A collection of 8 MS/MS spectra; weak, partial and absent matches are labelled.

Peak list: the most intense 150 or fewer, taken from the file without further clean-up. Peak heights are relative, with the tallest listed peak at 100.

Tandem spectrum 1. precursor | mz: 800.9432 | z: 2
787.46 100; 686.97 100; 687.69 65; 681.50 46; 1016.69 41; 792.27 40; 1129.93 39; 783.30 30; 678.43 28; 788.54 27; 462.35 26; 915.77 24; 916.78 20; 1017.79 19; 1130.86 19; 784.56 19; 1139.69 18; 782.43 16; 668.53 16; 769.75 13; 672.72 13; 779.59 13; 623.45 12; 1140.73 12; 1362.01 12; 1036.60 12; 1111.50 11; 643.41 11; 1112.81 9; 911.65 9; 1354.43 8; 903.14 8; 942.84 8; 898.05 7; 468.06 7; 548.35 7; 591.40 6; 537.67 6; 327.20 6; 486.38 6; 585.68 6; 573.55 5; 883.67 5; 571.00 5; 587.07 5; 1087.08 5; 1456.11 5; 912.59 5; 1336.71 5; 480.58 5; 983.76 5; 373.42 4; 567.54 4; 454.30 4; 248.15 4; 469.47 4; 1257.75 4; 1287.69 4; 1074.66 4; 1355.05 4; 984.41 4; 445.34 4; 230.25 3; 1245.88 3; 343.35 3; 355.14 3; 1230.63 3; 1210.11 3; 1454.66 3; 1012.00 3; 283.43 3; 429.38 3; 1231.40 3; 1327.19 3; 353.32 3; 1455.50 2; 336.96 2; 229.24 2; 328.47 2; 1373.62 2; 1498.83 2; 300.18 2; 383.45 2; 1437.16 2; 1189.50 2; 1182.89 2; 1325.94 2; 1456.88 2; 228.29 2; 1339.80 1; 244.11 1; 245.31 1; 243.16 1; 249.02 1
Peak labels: y2 +TK (248.15), y4 +AE[Methyl] (462.35), y5 +E (591.40), y7 +PV (787.46), y8 +K (915.77), y9 +T (1016.69), y10 +L (1129.93), y12++ +GV (643.41), y13++ +S (686.97), b2 +VE (229.24), b9 (911.65), b11 +VE (1139.69), y2-H2O (230.25), y4-NH3 (445.34), y10-NH3 (1112.81), b5-H2O (454.30), b6-H2O (567.54), b13-NH3 (1336.71), a9 (883.67), b7-H2O or b13-H2O++ (668.53), parent-H2O++ (792.27), y7 iso1 (788.54), b9 iso1 (912.59), y9 iso1 (1017.79), y10 iso1 (1130.86), b11 iso1 (1140.73)
Sequences that fit:
#1 VESGVLTKPVEAE[Methyl]TK (85%)
Modifications: methylation on E13 | Error: -0.1 ppm | Bonds covered: 10 of 14 | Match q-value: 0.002 | Measured neutral mass: 1599.872 Da

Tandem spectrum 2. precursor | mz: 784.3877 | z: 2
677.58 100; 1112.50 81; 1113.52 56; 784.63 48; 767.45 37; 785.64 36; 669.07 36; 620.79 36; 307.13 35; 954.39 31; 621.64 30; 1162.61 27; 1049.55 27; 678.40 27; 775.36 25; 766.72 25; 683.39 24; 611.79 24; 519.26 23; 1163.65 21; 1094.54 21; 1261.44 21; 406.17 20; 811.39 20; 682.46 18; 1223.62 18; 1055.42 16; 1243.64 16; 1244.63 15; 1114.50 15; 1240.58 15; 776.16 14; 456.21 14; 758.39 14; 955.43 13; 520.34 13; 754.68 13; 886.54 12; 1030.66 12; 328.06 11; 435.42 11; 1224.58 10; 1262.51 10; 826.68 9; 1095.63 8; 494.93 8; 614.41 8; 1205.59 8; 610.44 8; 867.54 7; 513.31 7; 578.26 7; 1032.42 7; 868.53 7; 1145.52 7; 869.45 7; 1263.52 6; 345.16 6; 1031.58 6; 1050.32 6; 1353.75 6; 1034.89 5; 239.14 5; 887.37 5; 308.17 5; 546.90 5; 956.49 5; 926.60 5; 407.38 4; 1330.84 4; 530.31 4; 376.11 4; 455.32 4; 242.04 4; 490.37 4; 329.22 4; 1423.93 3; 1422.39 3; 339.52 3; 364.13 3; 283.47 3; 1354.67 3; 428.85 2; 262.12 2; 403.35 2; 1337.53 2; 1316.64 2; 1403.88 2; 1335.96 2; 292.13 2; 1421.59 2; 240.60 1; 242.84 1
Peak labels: y2 +C[Carbamidomethyl]K (307.13), y3 +V (406.17), y4 +L (519.26), y5 +Y (682.46), y6 +E (811.39), y7 +E[Methyl] (954.39), y8 +T (1055.42), y9 +G (1112.50), y10 +Q (1240.58), y10++ (620.79), y11 +L (1353.75), y11++ (677.58), b3 +DVL (328.06), b4 +Q (456.21), b5 +G (513.31), b6 +T (614.41), b8 +E[Methyl]E (886.54), b9 +Y (1049.55), b10 +L (1162.61), b12 +VC[Carbamidomethyl] (1421.59), y9-H2O (1094.54), y10-NH3 (1223.62), y10-H2O++ (611.79), b9-NH3 (1032.42), b10-NH3 (1145.52), b11-H2O (1243.64), parent-H2O++ (775.36), b8 iso1 (887.37), y7 iso1 (955.43), y9-H2O iso1 (1095.63), y9 iso1 (1113.52), b10 iso1 (1163.65), y10-NH3 iso1 (1224.58), y11 iso1 (1354.67)
Sequences that fit:
#1 DVLQGTE[Methyl]EYLVC[Carbamidomethyl]K (85%)
Modifications: methylation on E7 and carbamidomethylation on C12 | Error: +0.6 ppm | Bonds covered: 11 of 12 | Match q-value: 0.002 | Measured neutral mass: 1566.761 Da

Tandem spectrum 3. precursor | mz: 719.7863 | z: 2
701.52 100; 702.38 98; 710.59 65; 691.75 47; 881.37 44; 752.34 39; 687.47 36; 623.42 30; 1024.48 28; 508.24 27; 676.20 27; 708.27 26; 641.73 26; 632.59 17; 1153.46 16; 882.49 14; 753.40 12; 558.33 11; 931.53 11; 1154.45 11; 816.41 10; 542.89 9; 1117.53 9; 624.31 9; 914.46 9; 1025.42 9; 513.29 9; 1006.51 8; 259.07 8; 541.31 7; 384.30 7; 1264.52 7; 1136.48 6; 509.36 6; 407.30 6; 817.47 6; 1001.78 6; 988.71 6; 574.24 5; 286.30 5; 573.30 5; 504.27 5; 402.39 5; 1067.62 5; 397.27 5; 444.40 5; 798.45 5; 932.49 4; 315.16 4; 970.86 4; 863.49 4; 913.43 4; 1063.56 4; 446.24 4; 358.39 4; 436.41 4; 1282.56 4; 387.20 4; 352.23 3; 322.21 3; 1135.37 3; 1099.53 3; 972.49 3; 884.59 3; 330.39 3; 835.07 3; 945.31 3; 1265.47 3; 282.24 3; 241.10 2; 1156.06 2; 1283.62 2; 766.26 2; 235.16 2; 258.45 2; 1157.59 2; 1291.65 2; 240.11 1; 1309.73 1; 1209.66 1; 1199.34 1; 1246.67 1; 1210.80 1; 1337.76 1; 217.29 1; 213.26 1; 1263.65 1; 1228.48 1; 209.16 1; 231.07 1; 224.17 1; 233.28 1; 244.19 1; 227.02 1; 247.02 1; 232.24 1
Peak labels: y2 +M[Oxidation]R (322.21), y4 +GE (508.24), y5 +D (623.42), y6 +E (752.34), y7 +E (881.37), y8 +E[Methyl] (1024.48), y9 +E (1153.46), y10 +E (1282.56), y10++ (641.73), y11++ +V (691.75), b3 +GVE (286.30), b5 +EE[Methyl] (558.33), b6 +E (687.47), b7 +E (816.41), b8 +D (931.53), b10 +GE (1117.53), y7-H2O (863.49), y8-H2O (1006.51), y9-NH3 (1136.48), b4-H2O (397.27), b5-NH3 (541.31), b7-H2O (798.45), b8-H2O (913.43), b10-H2O (1099.53), a4 (387.20), parent-H2O++ (710.59), y4 iso1 (509.36), y5 iso1 (624.31), y6 iso1 (753.40), b7 iso1 (817.47), y7 iso1 (882.49), b8 iso1 (932.49), y8 iso1 (1025.42), y9 iso1 (1154.45), y10 iso1 (1283.62)
Sequences that fit:
#1 GVEEE[Methyl]EEDGEM[Oxidation]R (90%)
Modifications: methylation on E5 and oxidation on M11 | Error: +1.0 ppm | Bonds covered: 9 of 11 | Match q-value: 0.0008 | Measured neutral mass: 1437.558 Da

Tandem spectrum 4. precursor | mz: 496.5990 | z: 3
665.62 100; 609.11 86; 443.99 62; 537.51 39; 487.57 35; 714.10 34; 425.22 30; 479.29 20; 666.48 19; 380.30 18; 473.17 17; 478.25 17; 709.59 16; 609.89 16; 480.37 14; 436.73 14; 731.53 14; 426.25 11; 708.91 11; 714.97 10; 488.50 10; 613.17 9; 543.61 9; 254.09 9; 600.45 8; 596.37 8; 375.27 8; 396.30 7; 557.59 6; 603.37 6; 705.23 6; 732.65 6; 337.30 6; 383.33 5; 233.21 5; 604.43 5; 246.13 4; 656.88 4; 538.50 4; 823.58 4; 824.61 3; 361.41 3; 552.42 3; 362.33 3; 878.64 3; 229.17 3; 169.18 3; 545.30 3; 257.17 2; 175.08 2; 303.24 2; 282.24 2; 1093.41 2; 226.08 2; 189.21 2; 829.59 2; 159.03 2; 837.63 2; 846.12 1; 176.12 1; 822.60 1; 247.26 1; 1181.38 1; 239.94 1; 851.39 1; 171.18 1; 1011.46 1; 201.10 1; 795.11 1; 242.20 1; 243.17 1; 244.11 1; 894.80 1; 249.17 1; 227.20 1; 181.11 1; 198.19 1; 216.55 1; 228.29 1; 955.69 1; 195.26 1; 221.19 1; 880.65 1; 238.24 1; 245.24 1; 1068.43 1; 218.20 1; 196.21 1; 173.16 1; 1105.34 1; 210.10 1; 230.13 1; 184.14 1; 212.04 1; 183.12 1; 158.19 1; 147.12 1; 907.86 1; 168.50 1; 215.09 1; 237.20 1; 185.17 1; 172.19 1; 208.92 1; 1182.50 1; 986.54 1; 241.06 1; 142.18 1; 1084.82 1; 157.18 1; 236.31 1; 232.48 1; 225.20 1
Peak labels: y1 +R (175.08), y2 +A (246.13), y3 +E (375.27), y5 +EV (603.37), y6++ +R (380.30), y7++ +L (436.73), y9++ +NS (537.51), y10++ +E[Methyl] (609.11), y11++ +L (665.62), y12++ +S (708.91), y12+++ (473.17), b10++ (557.59), y2-NH3 (229.17), b3-H2O or y6+++ (254.09), b11-H2O++ or b11-NH3++ (613.17)
Sequences that fit:
#1 ASLE[Methyl]NSLREVEAR (90%)
Modifications: methylation on E4 | Error: +0.8 ppm | Bonds covered: 10 of 12 | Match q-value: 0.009 | Measured neutral mass: 1486.775 Da

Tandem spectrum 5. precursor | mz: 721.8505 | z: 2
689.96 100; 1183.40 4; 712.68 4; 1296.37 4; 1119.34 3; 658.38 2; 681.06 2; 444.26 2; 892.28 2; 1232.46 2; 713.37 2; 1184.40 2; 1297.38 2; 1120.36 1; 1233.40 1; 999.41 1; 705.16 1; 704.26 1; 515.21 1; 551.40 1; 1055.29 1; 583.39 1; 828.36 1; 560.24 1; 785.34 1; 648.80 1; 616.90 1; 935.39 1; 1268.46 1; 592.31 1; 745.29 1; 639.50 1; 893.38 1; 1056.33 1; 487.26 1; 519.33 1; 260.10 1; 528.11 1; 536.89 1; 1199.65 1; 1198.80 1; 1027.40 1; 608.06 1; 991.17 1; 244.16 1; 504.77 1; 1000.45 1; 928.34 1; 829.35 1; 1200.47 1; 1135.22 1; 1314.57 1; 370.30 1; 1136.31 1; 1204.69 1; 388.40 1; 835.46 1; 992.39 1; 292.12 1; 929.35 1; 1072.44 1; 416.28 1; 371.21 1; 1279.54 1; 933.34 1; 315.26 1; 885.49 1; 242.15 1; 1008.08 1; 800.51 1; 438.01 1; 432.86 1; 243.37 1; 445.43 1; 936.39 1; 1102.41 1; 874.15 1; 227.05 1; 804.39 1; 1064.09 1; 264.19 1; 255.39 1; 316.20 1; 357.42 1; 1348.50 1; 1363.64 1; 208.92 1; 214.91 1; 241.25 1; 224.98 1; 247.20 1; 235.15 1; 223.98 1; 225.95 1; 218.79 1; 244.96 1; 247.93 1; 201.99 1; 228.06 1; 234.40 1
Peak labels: b4 (444.26), b6 +AE[Methyl] (658.38), b8 +SM[Oxidation] (892.28), b10 +YQ (1183.40), b11 +I (1296.37), y5-NH3 (681.06), parent-H2O++ (712.68), b4 iso1 (445.43), b8 iso1 (893.38), b10 iso1 (1184.40), b11 iso1 (1297.38)
Sequences that fit:
#1 SRAEAE[Methyl]SM[Oxidation]YQIK (40%)
Measured neutral mass: 1441.686 Da

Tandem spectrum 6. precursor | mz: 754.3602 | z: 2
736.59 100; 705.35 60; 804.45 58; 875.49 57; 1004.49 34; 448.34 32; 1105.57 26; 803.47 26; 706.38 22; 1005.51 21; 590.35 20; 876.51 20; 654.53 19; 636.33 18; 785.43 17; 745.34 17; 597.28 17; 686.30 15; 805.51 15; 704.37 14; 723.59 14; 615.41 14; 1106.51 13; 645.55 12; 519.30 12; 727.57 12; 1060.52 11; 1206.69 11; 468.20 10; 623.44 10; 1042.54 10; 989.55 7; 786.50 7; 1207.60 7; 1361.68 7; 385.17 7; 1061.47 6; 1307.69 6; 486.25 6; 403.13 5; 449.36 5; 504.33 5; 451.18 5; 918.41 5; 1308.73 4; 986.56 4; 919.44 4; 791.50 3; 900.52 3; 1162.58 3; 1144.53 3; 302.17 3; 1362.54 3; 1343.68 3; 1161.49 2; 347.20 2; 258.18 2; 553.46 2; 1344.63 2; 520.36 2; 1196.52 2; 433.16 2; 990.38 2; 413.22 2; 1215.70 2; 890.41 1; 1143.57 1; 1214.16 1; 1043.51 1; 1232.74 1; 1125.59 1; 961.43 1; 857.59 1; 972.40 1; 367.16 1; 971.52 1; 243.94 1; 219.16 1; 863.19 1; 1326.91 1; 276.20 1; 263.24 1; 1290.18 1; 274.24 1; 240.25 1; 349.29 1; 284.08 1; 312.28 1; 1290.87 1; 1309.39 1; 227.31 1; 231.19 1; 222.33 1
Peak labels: y2 +EK (276.20), y3 +A (347.20), y4 +T (448.34), y5 +A (519.30), y6 +A (590.35), y7 +D (705.35), y8 +V (804.45), y9 +A (875.49), y10 +E (1004.49), y11 +T (1105.57), y11++ (553.46), y12 +T (1206.69), y13 +T (1307.69), y13++ (654.53), b3 +GE[Methyl]T (302.17), b4 +T (403.13), b5 +T (504.33), b7 +EA (704.37), b8 +V (803.47), b9 +D (918.41), b10 +A (989.55), b11 +A (1060.52), b12 +T (1161.49), b14 +AE (1361.68), y2-H2O (258.18), y10-H2O (986.56), y13-H2O++ (645.55), b4-H2O (385.17), b5-H2O (486.25), b6-H2O (615.41), b7-H2O (686.30), b8-H2O (785.43), b9-H2O (900.52), b11-H2O (1042.54), b12-NH3 (1144.53), b14-H2O (1343.68), parent-H2O++ (745.34), y4 iso1 (449.36), y5 iso1 (520.36), y7 iso1 (706.38), y8 iso1 (805.51), y9 iso1 (876.51), b10 iso1 (990.38), y10 iso1 (1005.51), b11-H2O iso1 (1043.51), b11 iso1 (1061.47), y11 iso1 (1106.51), y12 iso1 (1207.60), y13 iso1 (1308.73), b14 iso1 (1362.54)
Sequences that fit:
#1 GE[Methyl]TTTEAVDAATAEK (90%)
Modifications: methylation on E2 | Error: +0.6 ppm | Bonds covered: 13 of 14 | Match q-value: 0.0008 | Measured neutral mass: 1506.706 Da

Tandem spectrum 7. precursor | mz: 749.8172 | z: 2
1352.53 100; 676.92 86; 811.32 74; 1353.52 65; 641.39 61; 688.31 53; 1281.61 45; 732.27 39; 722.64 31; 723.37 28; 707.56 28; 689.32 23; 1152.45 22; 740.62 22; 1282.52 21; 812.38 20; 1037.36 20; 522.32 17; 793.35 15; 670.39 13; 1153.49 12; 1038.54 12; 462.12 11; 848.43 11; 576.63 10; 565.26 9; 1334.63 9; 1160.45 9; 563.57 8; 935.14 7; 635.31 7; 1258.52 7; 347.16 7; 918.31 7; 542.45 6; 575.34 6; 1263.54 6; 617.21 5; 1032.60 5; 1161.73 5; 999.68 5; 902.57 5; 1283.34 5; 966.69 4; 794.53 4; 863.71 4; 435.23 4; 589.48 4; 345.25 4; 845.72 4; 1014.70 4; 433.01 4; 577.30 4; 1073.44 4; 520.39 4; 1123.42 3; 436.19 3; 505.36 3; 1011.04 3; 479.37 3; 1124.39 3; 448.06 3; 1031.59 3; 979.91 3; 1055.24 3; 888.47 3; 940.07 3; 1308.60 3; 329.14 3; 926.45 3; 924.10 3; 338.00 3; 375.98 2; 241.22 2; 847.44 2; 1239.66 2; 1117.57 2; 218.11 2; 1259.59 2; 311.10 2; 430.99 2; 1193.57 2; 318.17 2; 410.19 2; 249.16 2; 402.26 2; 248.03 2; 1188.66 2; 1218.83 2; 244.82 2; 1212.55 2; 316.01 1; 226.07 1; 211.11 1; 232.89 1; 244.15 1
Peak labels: y2 +AQ (218.11), y3 +E (347.16), y4 +D (462.12), y6 +PE (688.31), y7 +C[Carbamidomethyl] (848.43), y10 +WHS (1258.52), b2 +[Delta:H(2)C(2)]-LT (241.22), b6 (811.32), b8 +PE (1037.36), b9 +D (1152.45), b9++ (576.63), b10 +E (1281.61), b10++ (641.39), b11 +A (1352.53), b11++ (676.92), y3-H2O (329.14), y8-NH3 (918.31), b6-H2O (793.35), b10-H2O (1263.54), b11-H2O (1334.63), parent-H2O++ (740.62), y6 iso1 (689.32), b6-H2O iso1 (794.53), b6 iso1 (812.38), b8 iso1 (1038.54), b9 iso1 (1153.49), y10 iso1 (1259.59), b10 iso1 (1282.52), b11 iso1 (1353.52)
Sequences that fit:
#1 [Delta:H(2)C(2)]-LTWHSC[Carbamidomethyl]PEDEAQ (80%)
Measured neutral mass: 1497.620 Da

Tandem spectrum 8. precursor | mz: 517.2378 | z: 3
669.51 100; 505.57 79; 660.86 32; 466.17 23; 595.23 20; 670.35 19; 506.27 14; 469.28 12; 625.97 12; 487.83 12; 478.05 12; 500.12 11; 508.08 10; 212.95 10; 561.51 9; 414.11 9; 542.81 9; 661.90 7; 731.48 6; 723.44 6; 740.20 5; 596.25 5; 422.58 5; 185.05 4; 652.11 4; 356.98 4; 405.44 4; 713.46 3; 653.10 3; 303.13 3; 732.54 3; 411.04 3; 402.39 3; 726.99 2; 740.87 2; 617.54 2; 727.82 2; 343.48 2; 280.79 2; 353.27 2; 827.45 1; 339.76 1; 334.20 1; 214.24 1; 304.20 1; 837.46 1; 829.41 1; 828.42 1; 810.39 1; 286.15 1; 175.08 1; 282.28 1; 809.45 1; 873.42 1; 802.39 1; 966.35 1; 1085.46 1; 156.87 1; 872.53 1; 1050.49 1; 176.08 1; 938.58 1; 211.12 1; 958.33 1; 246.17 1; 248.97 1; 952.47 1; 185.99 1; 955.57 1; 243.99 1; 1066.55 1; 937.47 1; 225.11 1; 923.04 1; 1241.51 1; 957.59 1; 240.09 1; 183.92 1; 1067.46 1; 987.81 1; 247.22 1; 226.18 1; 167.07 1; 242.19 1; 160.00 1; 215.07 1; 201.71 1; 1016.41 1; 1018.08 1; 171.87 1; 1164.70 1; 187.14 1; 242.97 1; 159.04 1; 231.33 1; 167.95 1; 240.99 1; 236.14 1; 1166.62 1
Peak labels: y2 +QR (303.13), y3 +Y (466.17), y4 +E (595.23), y5 +Q (723.44), y8++ +RQN (561.51), y9++ +E (625.97), y10++ +S (669.51), y11++ +D (726.99), b2 +[Delta:H(2)C(2)]-AD (212.95), b6 (713.46), b6++ (356.98), b7++ +N (414.11), b8++ +Q (478.05), b9++ +E (542.81), b4-H2O (411.04), b8-H2O++ (469.28), a2 (185.05), y4 iso1 (596.25)
Sequences that fit:
#1 [Delta:H(2)C(2)]-ADSERQNQEYQR (85%)
Modifications: an acetaldehyde adduct on the N-terminus | Error: -0.1 ppm | Bonds covered: 9 of 11 | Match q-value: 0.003 | Measured neutral mass: 1548.692 Da

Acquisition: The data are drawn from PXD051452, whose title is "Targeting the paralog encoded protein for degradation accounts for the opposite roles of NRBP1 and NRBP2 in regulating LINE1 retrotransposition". Sample: Homo sapiens. Peptides were produced with trypsin as the protease. Low-resolution MS/MS; allow 0.5 m/z on fragment masses.